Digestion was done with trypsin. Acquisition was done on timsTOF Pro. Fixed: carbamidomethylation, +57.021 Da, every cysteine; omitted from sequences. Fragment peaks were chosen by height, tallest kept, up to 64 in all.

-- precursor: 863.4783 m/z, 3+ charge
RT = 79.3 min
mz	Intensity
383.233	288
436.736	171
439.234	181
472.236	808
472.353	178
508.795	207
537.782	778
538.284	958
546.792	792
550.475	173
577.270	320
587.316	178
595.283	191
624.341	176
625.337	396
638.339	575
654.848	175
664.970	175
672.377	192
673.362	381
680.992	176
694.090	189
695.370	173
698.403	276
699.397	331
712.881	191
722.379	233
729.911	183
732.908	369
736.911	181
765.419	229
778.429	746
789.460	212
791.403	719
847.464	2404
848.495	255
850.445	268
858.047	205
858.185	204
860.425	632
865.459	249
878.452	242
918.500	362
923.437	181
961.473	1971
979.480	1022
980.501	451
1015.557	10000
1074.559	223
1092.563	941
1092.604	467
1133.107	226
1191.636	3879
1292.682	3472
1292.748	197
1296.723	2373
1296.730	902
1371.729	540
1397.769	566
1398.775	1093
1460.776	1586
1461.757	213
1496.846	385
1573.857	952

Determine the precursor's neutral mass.
The expression (m/z − 1.00728) × 3 evaluates to 2587.413 Da.

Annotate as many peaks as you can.
m/z 537.782: b11-H2O++
m/z 538.284: b11-H2O++ isotope
m/z 546.792: b11++
m/z 577.270: b6-H2O
m/z 587.316: b12-H2O++
m/z 595.283: b6
m/z 695.370: b14++
m/z 699.397: y13++
m/z 778.429: b16-H2O++
m/z 791.403: b8
m/z 847.464: y7
m/z 860.425: b9-H2O
m/z 918.500: y8
m/z 961.473: b10-H2O
m/z 979.480: b10
m/z 1015.557: y9
m/z 1074.559: b11-H2O
m/z 1092.563: b11
m/z 1191.636: b12
m/z 1292.682: b13
m/z 1296.730: y12
m/z 1371.729: b14-H2O
m/z 1397.769: y13
m/z 1460.776: b15
m/z 1496.846: y14
m/z 1573.857: b16

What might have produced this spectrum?
GHLESAPVSTIVTPAIPAPTNLQFK (secure)

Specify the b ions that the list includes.
b6, b8, b10, b11, b12, b13, b14, b15 and b16.

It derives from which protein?
Fibronectin (fn1b, A0A8C9ZRN2, Sander lucioperca), residues 1223 to 1247.

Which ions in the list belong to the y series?
y7, y8, y9, y12, y13 and y14.

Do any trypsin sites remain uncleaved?
No missed sites.